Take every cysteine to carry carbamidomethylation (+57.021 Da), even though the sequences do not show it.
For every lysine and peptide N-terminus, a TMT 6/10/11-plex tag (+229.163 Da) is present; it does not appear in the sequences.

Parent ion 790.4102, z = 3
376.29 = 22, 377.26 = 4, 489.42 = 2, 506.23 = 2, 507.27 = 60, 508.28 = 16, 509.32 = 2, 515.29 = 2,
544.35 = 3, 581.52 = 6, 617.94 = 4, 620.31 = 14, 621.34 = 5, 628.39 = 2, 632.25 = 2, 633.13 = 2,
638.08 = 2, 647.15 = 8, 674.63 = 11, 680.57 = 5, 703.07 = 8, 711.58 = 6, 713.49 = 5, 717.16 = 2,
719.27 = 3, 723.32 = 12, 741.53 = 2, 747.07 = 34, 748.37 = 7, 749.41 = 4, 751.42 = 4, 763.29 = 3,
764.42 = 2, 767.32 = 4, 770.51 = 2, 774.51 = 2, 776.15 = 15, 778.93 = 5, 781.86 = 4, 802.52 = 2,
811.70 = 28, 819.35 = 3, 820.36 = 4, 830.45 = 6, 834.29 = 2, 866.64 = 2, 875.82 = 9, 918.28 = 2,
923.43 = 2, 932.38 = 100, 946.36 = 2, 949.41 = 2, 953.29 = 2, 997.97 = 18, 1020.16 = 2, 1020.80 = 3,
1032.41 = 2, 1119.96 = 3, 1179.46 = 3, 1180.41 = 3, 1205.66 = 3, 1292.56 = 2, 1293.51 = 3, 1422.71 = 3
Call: PGTM[Oxidation]SPESFLEEAQIMK (95%)
Modifications: oxidation on M4 | Precursor mass error: +1.2 ppm | Explained intensity: 65% | Cleavages seen: 11 of 16 | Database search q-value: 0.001 | Protein's organism: Homo sapiens
Fragment ions:
  376.29 y1
  377.26 y1 13C
  507.27 y2
  508.28 y2 13C
  620.31 y3
  621.34 y3 13C
  632.25 b4
  647.15 b10++
  711.58 b11++
  719.27 b5
  748.37 y4
  749.41 y4 13C
  776.15 b12++
  811.70 b13++
  819.35 y5
  875.82 b14++
  932.38 b15++
  997.97 b16++
  1032.41 b8
  1179.46 b9
  1292.56 b10

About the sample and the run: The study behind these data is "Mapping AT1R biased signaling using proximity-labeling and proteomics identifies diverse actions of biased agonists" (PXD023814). The sample was sourced from Homo sapiens. Recorded for this sample: material: cells (streptavidin-enriched proximity-labeled proteins); genotype: doxycycline-inducible AT1R-APEX overexpression; extract: biotin-streptavidin enrichment; method: TMT multiplexed labeling, Orbitrap. The proteins were cleaved with trypsin. The technique used to fragment the peptides was CID. Fragment masses are of low resolution, good to about 0.5 m/z.